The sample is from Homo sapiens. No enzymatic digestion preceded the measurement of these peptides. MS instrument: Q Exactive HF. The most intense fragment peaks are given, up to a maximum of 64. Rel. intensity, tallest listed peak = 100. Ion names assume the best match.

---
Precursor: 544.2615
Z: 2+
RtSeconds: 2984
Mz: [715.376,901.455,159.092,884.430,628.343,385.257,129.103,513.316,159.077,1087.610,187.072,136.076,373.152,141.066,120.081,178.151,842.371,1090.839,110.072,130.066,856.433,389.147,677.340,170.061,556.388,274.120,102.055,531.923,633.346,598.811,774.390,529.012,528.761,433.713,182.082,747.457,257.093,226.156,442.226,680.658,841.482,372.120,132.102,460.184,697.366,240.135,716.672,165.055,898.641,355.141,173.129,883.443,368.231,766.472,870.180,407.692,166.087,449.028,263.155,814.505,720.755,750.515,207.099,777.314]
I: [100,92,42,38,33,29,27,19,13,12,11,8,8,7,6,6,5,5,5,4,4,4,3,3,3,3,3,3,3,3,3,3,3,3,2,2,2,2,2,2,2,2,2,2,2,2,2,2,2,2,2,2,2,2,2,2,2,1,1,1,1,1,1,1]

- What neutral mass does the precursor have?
  Computed: 1086.508 Da. Method: (m/z − 1.00728) × 2.

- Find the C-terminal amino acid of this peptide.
  Leucine or isoleucine, symbol L/I.

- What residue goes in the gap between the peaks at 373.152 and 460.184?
  Observed difference: 87.032. Matching residue: serine (S). Residue mass: 87.032.

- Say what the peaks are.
  132.102 = y1; 385.257 = y3; 513.316 = y4; 628.343 = y5; 715.376 = y6; 901.455 = y7; 187.072 = b2; 373.152 = b3; 460.184 = b4; 368.231 = y3-NH3; 697.366 = y6-H2O; 883.443 = y7-H2O; 884.430 = y7-NH3; 442.226 = y7-H2O 2+; 355.141 = b3-H2O; 159.077 = a2; 274.120 = int. WS; 389.147 = int. WSD; 102.055 = immonium E; 159.092 = immonium W

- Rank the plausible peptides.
  GEWSDQPRI (firm, 99%)